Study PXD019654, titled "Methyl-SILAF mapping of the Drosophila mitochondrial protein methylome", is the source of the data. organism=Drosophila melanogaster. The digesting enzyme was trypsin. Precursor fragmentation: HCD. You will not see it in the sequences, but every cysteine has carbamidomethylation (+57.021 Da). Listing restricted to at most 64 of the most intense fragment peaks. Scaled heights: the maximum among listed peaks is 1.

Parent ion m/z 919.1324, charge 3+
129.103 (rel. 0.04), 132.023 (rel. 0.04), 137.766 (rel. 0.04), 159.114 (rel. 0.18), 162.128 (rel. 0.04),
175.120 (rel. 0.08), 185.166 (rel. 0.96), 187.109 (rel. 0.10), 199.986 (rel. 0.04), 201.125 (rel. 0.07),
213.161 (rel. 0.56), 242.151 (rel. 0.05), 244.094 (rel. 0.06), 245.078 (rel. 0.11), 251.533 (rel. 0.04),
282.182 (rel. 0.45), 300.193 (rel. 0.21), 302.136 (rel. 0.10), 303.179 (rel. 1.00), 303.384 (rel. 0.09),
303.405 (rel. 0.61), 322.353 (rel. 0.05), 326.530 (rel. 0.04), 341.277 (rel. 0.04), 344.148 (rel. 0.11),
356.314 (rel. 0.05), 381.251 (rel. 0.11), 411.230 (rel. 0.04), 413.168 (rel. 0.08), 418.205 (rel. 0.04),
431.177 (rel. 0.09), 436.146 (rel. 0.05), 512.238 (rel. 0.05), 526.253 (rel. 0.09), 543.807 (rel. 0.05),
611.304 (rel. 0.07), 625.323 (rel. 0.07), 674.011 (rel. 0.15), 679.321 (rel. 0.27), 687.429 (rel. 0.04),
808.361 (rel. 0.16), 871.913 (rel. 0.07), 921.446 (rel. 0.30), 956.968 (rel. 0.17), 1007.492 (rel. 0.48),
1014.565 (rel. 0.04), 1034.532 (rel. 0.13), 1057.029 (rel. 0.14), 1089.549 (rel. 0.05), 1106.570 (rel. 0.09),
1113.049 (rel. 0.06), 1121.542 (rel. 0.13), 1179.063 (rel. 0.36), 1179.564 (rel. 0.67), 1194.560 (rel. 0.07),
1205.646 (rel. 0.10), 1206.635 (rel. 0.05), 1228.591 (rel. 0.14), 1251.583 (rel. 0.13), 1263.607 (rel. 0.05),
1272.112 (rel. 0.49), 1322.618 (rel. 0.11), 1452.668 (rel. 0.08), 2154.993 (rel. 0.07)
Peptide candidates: unidentified